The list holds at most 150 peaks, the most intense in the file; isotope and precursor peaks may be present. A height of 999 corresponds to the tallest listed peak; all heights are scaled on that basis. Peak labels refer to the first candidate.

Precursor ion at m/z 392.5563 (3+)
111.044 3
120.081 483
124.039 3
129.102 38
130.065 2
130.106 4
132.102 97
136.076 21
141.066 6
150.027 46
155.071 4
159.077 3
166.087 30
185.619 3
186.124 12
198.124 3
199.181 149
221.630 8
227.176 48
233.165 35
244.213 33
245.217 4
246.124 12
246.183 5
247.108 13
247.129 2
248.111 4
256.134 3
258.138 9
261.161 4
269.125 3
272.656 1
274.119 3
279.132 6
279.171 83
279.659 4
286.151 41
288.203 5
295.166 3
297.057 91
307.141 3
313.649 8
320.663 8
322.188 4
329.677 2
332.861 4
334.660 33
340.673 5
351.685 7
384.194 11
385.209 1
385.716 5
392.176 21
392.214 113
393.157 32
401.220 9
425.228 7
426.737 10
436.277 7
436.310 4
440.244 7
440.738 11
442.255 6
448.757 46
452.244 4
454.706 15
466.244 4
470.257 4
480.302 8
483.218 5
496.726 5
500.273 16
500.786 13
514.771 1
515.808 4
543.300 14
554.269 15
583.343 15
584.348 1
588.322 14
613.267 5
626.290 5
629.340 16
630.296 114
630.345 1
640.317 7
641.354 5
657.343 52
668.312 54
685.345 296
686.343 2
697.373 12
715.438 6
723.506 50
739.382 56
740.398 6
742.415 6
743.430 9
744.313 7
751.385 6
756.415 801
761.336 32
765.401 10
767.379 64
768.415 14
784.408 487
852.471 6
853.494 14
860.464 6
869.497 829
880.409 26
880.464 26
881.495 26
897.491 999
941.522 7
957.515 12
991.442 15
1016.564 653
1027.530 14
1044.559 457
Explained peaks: y1 +L (132.102) | y2 +F (279.171) | b2 +RE (286.151) | b3 +R (442.255) | b3^2 (221.630) | b5 +EN (685.345) | b6 +V (784.408) | b7 +L (897.491) | b8 +F (1044.559) | y2-H2O (261.161) | b2-NH3 (269.125) | b3-NH3 (425.228) | b4-NH3 (554.269) | b5-NH3 (668.312) | b5-NH3^2 (334.660) | b6-NH3 (767.379) | b6-NH3^2 (384.194) | b7-NH3 (880.464) | b7-H2O^2 (440.244) | b7-NH3^2 (440.738) | b8-NH3 (1027.530) | a5 (657.343) | a6 (756.415) | a7 (869.497) | a8 (1016.564) | Imm-F (120.081) | b5 13C (686.343)
Best candidate: RERENVLFL - 0.99
Modified residues: none
Molecular formula: C52H86N16O15
Calculated monoisotopic mass: 1174.6459 Da
Precursor error: +1.0 ppm
Intensity explained: 79%
Cleavages seen: 6 of 8
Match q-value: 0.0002
Source protein: Ensconsin (MAP7, Q14244)
Location: 298-306
Species: Homo sapiens
Order not shown by the fragments: R1-E2, E4-N5

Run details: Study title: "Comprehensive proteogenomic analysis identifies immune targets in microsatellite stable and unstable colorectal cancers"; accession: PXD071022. The sample was obtained from Homo sapiens. Conditions of this sample: material: primary tumor tissue (large intestine); clinical group: colorectal adenocarcinoma; extract: HLA class I peptides (W6/32 immunoprecipitation). The peptides were analyzed without enzymatic digestion. The instrument in this experiment was Orbitrap Ascend.